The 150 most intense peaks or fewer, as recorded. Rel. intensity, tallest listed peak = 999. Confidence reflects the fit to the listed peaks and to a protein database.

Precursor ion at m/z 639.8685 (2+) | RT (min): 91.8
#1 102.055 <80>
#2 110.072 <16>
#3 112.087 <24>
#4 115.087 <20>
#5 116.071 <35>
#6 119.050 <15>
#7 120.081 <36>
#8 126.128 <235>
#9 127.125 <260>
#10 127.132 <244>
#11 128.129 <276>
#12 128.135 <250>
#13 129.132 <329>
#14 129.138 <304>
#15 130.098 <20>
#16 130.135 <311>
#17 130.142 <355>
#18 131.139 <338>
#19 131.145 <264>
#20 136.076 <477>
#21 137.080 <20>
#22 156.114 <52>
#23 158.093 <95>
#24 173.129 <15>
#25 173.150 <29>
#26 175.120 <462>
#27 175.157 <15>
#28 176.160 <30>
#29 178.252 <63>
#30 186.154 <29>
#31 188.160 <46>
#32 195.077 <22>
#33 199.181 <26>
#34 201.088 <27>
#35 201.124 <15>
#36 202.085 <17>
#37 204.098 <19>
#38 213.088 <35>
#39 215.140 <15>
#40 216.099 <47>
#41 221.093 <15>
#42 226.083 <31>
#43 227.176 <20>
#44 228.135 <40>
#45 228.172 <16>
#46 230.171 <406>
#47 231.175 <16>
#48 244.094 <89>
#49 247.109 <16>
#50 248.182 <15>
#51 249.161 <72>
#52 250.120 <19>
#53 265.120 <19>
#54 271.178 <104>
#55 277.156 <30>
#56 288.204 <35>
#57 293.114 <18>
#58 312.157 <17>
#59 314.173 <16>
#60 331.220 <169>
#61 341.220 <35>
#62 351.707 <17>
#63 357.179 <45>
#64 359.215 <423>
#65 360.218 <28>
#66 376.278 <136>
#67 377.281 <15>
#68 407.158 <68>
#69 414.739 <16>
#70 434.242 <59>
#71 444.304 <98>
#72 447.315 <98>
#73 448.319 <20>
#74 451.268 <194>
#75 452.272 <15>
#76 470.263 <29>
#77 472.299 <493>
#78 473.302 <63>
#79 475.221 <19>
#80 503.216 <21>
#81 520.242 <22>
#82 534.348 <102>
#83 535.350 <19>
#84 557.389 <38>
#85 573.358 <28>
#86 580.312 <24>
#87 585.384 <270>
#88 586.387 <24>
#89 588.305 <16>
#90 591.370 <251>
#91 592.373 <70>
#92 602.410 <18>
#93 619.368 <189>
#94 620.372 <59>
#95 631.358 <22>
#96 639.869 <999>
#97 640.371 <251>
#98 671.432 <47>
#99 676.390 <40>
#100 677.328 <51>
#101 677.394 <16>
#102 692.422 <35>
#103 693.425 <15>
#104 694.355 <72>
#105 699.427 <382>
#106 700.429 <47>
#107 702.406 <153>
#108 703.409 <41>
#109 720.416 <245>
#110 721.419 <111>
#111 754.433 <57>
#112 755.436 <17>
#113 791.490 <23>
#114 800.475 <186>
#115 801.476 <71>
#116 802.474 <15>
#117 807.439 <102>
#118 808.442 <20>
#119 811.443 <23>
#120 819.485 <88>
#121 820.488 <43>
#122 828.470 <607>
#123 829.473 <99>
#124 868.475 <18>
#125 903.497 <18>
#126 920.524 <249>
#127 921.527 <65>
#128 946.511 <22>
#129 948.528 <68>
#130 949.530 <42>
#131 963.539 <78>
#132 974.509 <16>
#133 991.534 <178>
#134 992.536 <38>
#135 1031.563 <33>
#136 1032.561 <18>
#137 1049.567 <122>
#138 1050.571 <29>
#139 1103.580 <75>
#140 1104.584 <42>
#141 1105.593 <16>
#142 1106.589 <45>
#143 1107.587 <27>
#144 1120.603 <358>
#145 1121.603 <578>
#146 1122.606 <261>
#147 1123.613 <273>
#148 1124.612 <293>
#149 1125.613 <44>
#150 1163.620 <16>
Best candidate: [TMT6plex]-ELLNEYLR
Probability correct: 99%
Modified residues: a TMT 6/10/11-plex tag on the N-terminus | Precursor error: +3.3 ppm | Share of listed intensity explained: 69% | Bond coverage: 7 of 7 | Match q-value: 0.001 | Neutral mass: 1277.722 Da | Order taken from the database: none
Ion assignments: 102.055 = immonium E; 112.087 = immonium R-17; 126.128 = tag reporter; 127.125 = tag reporter; 127.132 = tag reporter; 128.129 = tag reporter; 128.135 = tag reporter; 129.132 = tag reporter; 129.138 = tag reporter; 130.135 = tag reporter; 130.142 = tag reporter; 131.139 = tag reporter; 131.145 = tag reporter; 136.076 = immonium Y; 137.080 = immonium Y M+1; 158.093 = y1-17; 175.120 = y1; 199.181 = LL-28 internal; 216.099 = NE-28 internal; 226.083 = NE-18 internal; 227.176 = LL internal; 228.135 = LN internal; 230.171 = tag ion; 231.175 = tag ion M+1; 244.094 = NE internal; 249.161 = YL-28 internal; 265.120 = EY-28 internal; 271.178 = y2-17; 277.156 = YL internal; 288.204 = y2; 293.114 = EY internal; 331.220 = a1; 341.220 = LLN internal; 357.179 = LNE internal; 359.215 = b1; 360.218 = b1 M+1; 407.158 = NEY internal; 434.242 = y3-17; 444.304 = a2; 451.268 = y3; 452.272 = y3 M+1; 470.263 = LLNE internal; 472.299 = b2; 473.302 = b2 M+1; 520.242 = LNEY internal; 557.389 = a3; 580.312 = y4; 585.384 = b3; 586.387 = b3 M+1; 631.358 = p-17(2+); 639.869 = p(2+); 640.371 = p(2+) M+1; 671.432 = a4; 677.328 = y5-17; 694.355 = y5; 699.427 = b4; 700.429 = b4 M+1; 800.475 = a5; 801.476 = a5 M+1; 802.474 = a5 M+2; 807.439 = y6; 808.442 = y6 M+1; 811.443 = b5-17; 828.470 = b5; 829.473 = b5 M+1; 903.497 = y7-17; 920.524 = y7; 921.527 = y7 M+1; 963.539 = a6; 974.509 = b6-17; 991.534 = b6; 992.536 = b6 M+1

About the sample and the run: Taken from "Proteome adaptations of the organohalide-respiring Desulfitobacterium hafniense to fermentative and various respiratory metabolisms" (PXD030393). This one is from Desulfitobacterium hafniense DCB-2. The sample: strain: DCB-2; material: cells; extract: OFF-Gel peptide fraction; fraction: 02. The protease here was trypsin. Spectra were recorded on Orbitrap Fusion Lumos using HCD fragmentation.